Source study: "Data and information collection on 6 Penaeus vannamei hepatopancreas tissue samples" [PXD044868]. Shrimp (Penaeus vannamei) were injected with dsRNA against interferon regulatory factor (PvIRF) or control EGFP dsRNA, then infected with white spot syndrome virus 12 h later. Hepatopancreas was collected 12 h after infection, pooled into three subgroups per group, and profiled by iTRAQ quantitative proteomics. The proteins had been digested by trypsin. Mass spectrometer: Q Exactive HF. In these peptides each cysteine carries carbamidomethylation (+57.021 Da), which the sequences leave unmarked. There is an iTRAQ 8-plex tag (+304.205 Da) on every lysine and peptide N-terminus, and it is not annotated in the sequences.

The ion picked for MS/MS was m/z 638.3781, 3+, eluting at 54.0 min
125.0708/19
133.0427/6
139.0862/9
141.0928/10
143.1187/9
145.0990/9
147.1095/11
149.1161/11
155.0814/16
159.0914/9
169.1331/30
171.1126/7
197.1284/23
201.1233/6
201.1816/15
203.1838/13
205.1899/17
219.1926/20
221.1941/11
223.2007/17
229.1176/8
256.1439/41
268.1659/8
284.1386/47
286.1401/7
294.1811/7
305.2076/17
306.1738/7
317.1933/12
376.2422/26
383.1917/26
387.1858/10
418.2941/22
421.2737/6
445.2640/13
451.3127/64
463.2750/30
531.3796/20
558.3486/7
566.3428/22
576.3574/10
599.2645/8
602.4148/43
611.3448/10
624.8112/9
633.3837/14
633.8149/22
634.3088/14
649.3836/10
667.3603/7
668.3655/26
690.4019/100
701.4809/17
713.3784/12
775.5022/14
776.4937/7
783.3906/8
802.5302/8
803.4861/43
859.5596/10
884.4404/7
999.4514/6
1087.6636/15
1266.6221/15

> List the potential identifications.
{"LLAVTGLDLM[Oxidation]DK": 0.99}

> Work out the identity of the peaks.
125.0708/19 ?
133.0427/6 ?
139.0862/9 ?
141.0928/10 ?
143.1187/9 ?
145.0990/9 ?
147.1095/11 ?
149.1161/11 ?
155.0814/16 ?
159.0914/9 ?
169.1331/30 ?
171.1126/7 ?
197.1284/23 ?
201.1233/6 ?
201.1816/15 ?
203.1838/13 ?
205.1899/17 ?
219.1926/20 ?
221.1941/11 ?
223.2007/17 ?
229.1176/8 ?
256.1439/41 ?
268.1659/8 ?
284.1386/47 ?
286.1401/7 internal GLD
294.1811/7 ?
305.2076/17 ?
306.1738/7 ?
317.1933/12 ?
376.2422/26 ?
383.1917/26 ?
387.1858/10 internal TGLD
418.2941/22 b1
421.2737/6 ?
445.2640/13 ?
451.3127/64 y1
463.2750/30 ?
531.3796/20 b2
558.3486/7 ?
566.3428/22 y2
576.3574/10 ?
599.2645/8 ?
602.4148/43 b3
611.3448/10 ?
624.8112/9 ?
633.3837/14 ?
633.8149/22 ?
634.3088/14 ?
649.3836/10 y3-CH4SO
667.3603/7 ?
668.3655/26 ?
690.4019/100 ?
701.4809/17 b4
713.3784/12 y3
775.5022/14 ?
776.4937/7 ?
783.3906/8 ?
802.5302/8 b5
803.4861/43 ?
859.5596/10 b6
884.4404/7 ?
999.4514/6 ?
1087.6636/15 b8
1266.6221/15 ?

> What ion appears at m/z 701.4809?
Ion b4 is the peak at m/z 701.4809: the first 4 residues (LLAV), charge 1+.

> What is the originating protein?
Fibronectin type-III domain-containing protein (C7M84_009145, A0A3R7PHX2), residues 2171 to 2182.

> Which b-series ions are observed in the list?
b1, b2, b3, b4, b5, b6 and b8.

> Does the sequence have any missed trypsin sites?
Missed sites: 0.